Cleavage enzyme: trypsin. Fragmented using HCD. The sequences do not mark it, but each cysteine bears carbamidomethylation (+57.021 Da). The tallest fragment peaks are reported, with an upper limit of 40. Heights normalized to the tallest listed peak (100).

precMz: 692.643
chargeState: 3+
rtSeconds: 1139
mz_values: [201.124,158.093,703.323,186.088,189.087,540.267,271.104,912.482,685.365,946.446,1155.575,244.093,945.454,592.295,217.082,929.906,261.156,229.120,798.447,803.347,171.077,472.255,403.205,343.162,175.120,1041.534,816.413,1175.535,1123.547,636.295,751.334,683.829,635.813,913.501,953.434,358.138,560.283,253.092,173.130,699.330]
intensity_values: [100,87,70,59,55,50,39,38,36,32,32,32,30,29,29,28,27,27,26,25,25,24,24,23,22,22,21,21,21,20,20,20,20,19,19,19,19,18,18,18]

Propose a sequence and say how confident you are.
* NAGDLSNDNTEEIYHNNR, 0.99

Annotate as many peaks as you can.
m/z 158.093: a2
m/z 703.323: y5
m/z 186.088: b2
m/z 540.267: y4
m/z 244.093: internal AGD
m/z 945.454: y7
m/z 803.347: y13++
m/z 403.205: y3
m/z 175.120: y1
m/z 816.413: y6
m/z 1175.535: y9
m/z 636.295: y10-H2O++
m/z 358.138: b4

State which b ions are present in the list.
b2 and b4.

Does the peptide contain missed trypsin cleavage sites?
Missed sites: 0.